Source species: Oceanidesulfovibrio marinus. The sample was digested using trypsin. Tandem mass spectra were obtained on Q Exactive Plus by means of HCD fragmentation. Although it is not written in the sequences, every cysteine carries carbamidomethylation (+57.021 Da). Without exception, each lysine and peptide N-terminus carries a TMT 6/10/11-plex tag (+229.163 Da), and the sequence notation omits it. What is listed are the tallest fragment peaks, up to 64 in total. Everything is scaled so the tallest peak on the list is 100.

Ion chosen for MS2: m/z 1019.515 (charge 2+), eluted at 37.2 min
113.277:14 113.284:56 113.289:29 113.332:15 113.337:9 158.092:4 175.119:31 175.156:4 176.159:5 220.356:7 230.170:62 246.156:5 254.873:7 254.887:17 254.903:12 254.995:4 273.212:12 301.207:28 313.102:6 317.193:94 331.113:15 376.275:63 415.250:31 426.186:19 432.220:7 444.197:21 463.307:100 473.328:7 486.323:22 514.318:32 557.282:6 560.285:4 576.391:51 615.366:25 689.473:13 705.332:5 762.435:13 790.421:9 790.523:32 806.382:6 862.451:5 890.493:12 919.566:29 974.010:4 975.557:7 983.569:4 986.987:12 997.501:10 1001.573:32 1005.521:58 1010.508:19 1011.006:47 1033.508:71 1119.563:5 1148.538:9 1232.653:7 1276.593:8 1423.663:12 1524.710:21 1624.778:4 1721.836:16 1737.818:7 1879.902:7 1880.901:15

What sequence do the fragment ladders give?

The precursor ion (m/z 1019.515, charge 2+) has a neutral mass of 2037.015 Da.

y series, reading in from the C-terminus, initial value water plus a proton (19.018):
y1 175.119: +156.101 = R
y2 246.156: +71.037 = A
y3 317.193: +71.037 = A
y4 432.220: +115.027 = D
y6 705.332: +273.112 = a gap, perhaps C(+57.02) + L/I, or S + W
y7 806.382: +101.050 = T
y 1033.508: +227.126 = a gap, perhaps A + R, or L/I + N, or Q + V
y 1148.538: +115.030 = a gap consistent with D
y 1276.593: +128.055 = Q
y 1423.663: +147.070 = F
y 1524.710: +101.047 = T
y 1737.818: +213.108 = a gap, perhaps G + R, or N + V
What remains between the final y ion and the whole peptide (MH+)? 300.20 = A with the terminal +229.16

Starting from a proton (1.007), the b series reads from the N-terminus:
b1 301.207: +300.200 = A with the terminal +229.16
b2 415.250: +114.043 = N
b3 514.318: +99.068 = V
b4 615.366: +101.048 = T
b5 762.435: +147.069 = F
b6 890.493: +128.058 = Q
b7 1005.521: +115.028 = a gap consistent with D
b 1119.563: +114.042 = a gap consistent with N, or G + G
b 1232.653: +113.090 = L/I
b 1721.836: +489.183 = a stretch of undetermined residues
The whole peptide (MH+ - H2O) lies 298.18 above the last b ion, matching a stretch of undetermined residues

What the steps support is ANVTFQ(115.028 Da)(114.042 Da)LT(273.112 Da)DAAR; they leave the rest open. Each L may be isoleucine.

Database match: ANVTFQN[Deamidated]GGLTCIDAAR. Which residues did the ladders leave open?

115.028 = N[Deamidated] (calculated 115.027)
114.042 = GG (calculated 114.043)
273.112 = C[Carbamidomethyl]I (calculated 273.115)
Total: 2037.015 Da calculated, 2037.015 Da from the precursor.

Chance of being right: 0.99
Explained peaks: 158.09 is y1-NH3, 175.12 is y1, 230.17 is tag ion, 246.16 is y2, 273.21 is a1, 301.21 is b1, 317.19 is y3, 415.25 is b2, 432.22 is y4, 486.32 is a3, 514.32 is b3, 615.37 is b4, 705.33 is y6, 762.44 is b5, 806.38 is y7, 890.49 is b6, 1005.52 is b7, 1010.51 is p-H2O++, 1011.01 is p-NH3++, 1033.51 is y10, 1119.56 is b9, 1148.54 is y11, 1232.65 is b10, 1276.59 is y12, 1423.66 is y13, 1524.71 is y14, 1721.84 is b14, 1737.82 is y16